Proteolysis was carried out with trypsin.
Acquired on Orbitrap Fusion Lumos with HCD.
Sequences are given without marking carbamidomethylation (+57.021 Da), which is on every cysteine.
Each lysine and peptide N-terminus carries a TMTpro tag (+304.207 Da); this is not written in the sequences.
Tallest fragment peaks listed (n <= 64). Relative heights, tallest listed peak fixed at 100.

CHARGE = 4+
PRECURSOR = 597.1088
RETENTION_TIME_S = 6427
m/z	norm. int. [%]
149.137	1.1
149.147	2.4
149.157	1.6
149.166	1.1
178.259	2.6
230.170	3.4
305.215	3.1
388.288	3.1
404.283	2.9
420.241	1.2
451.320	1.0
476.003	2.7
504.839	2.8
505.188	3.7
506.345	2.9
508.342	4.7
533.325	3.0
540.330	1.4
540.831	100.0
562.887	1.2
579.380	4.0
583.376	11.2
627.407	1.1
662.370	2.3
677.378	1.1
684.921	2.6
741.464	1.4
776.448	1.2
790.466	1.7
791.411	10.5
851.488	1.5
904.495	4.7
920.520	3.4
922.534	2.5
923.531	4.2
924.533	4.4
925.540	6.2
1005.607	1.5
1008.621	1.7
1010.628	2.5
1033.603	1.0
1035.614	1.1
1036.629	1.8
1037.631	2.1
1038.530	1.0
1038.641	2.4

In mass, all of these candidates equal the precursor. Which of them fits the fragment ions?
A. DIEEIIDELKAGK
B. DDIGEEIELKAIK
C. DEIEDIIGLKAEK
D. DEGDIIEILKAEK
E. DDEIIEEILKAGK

Choice A (DIEEIIDELKAGK).

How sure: confident, 99%
Ions assigned: {"305.215": "intact tag", "420.241": "b1", "451.320": "y1", "506.345": "y4²⁺", "508.342": "y2", "533.325": "b2", "562.887": "y5²⁺", "579.380": "y3", "627.407": "y6²⁺", "662.370": "b3", "684.921": "y7²⁺", "741.464": "y8²⁺", "791.411": "b4", "904.495": "b5"}